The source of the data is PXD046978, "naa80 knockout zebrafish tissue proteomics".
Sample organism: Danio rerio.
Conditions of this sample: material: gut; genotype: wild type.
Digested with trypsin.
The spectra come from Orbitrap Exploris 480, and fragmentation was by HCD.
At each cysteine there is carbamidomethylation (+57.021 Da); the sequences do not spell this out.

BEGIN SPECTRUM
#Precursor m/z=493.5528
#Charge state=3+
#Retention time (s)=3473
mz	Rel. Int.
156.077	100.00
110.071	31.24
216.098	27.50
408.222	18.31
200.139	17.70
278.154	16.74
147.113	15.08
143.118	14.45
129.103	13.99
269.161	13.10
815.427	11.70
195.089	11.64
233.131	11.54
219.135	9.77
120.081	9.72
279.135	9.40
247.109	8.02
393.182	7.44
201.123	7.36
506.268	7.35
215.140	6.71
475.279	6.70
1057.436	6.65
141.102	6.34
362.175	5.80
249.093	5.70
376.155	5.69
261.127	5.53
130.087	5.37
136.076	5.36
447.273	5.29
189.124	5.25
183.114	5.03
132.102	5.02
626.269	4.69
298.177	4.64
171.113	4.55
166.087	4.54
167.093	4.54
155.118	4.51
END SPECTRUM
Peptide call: NIGHFDCEIDMK
Est. probability: 99%
Molecular formula: C62H95N17O21S2 | Calculated mass: 1477.6330 Da | Species: Danio rerio | Stretches of unproven order: N1-I2, G3-H4, F5-E8
Interpreted peaks:
mz,ion
110.07,imm. H
200.14,a2
278.15,y2
147.11,y1
129.10,y1-H2O
120.08,imm. F
393.18,y3
506.27,y4
1057.44,y8
376.16,y3-NH3
261.13,y2-NH3
130.09,y1-NH3
626.27,y10(2+)